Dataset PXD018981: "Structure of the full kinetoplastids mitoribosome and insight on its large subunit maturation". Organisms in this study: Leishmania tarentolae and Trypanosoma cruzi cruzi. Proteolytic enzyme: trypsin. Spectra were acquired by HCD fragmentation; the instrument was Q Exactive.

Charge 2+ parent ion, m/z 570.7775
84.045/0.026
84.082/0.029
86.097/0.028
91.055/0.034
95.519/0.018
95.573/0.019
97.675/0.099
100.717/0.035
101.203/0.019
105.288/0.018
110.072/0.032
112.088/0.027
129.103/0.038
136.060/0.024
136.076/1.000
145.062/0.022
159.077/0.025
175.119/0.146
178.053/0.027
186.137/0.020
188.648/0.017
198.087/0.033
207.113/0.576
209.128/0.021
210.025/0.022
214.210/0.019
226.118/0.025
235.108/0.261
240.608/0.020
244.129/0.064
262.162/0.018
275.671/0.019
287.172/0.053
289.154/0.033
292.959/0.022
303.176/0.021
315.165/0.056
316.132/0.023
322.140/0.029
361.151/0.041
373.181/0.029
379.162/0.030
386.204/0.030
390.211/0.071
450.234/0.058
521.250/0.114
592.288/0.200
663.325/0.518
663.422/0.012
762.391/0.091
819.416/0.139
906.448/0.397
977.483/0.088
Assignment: YASGVAAMSQR
Estimated probability: 0.99
Calculated mass: 1139.5393 Da | Precursor error: +1.0 ppm | Backbone bonds with an ion: 10 of 10 | From protein: Pre-mRNA-processing factor 19 (LtaPh_2726100, A0A640KLK2) | Protein positions: 292-302 | Organism: Leishmania tarentolae
Labelled peaks: 84.045 immonium Q-NH3 | 112.088 immonium R-NH3 | 136.076 immonium Y | 145.062 internal SG | 159.077 internal AS | 175.119 y1 | 207.113 a2 | 226.118 internal SGV-H2O | 235.108 b2 | 244.129 internal SGV | 303.176 y2 | 315.165 internal ASGV | 322.140 b3 | 361.151 b4-H2O | 373.181 y3-NH3 | 379.162 b4 | 390.211 y3 | 521.250 y4 | 592.288 y5 | 663.325 y6 | 762.391 y7 | 819.416 y8 | 906.448 y9 | 977.483 y10